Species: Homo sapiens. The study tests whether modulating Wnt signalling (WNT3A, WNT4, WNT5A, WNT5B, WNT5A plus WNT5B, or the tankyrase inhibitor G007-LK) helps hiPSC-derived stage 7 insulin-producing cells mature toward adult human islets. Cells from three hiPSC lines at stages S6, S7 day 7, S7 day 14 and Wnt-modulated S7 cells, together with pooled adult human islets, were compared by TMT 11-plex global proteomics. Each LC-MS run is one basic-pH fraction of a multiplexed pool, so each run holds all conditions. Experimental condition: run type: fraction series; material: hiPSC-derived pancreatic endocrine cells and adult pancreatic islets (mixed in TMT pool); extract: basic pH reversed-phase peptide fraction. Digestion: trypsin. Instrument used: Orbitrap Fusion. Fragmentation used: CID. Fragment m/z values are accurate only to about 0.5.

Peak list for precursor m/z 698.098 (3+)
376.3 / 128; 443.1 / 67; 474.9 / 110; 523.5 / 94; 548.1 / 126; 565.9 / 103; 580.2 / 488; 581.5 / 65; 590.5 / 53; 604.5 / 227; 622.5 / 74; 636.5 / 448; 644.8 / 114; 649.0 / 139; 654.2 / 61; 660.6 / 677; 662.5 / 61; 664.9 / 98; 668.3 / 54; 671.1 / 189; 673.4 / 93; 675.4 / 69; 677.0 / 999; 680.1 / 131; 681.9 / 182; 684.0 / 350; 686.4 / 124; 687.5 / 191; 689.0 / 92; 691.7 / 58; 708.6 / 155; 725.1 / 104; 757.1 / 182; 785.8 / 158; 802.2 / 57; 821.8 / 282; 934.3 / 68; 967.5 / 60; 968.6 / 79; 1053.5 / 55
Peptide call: [TMT6plex]-DK[TMT6plex]VM[Oxidation]PLIIQGFK[TMT6plex] [firm, 99%]
Modified residues: a TMT 6/10/11-plex tag on the N-terminus, a TMT 6/10/11-plex tag on K2, oxidation on M4 and a TMT 6/10/11-plex tag on K12
Intensity explained: 35%
Bond coverage: 7 of 11
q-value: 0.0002
Taxon: Homo sapiens
Residues the ladder does not order: D1-M4, P5-L6
What each peak is: 376.3 y1 | 474.9 b4^2 | 523.5 y2 | 580.2 b6^2 | 636.5 b7^2 | 684.0 b8-18^2 | 708.6 y4 | 757.1 b9^2 | 785.8 b10^2 | 821.8 y5